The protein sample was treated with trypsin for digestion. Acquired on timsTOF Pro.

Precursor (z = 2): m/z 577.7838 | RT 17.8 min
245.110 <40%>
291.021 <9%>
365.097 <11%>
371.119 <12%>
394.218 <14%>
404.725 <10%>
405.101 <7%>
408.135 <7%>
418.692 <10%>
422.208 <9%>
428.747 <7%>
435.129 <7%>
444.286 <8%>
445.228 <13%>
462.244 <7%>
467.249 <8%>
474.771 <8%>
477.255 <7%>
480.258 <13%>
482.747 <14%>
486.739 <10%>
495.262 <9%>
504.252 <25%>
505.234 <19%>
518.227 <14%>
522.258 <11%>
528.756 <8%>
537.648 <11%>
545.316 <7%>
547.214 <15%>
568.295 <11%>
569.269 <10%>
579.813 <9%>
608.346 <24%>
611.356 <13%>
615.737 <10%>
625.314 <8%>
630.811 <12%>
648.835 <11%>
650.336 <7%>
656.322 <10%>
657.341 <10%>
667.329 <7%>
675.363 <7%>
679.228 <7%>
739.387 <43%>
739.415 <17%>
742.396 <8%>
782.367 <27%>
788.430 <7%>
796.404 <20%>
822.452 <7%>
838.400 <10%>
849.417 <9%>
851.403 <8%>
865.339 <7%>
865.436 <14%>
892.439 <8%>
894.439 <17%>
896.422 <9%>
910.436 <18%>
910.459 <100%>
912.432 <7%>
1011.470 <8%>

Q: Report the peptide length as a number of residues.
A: Residue count: 10.

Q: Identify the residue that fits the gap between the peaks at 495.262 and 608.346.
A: The gap amounts to 113.084; the matching residue is leucine or isoleucine (L/I) at residue mass 113.084.

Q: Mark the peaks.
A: y2+ +PE at 245.11, y5+ +MGN at 547.21, b3+ +KHQ at 394.22, b4+ +T at 495.26, b5+ +L at 608.35, b6+ +M at 739.39, b7+ +G at 796.40, b8+ +N at 910.46, b9++ +P at 504.25, b4-H2O+ at 477.26, b8-H2O+ at 892.44, parent-NH3++ at 569.27

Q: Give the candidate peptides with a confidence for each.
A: KHQTLMGNPE (prob. 99%)

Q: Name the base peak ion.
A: m/z: 910.459 | Ion: b8+ | Description: the first 8 residues (KHQTLMGN), charge 1+

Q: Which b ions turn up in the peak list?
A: b3, b4, b5, b6, b7, b8 and b9.

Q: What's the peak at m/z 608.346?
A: At m/z 608.346: b5+, corresponding to the first 5 residues (KHQTL), charge 1+.

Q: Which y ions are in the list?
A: y2 and y5.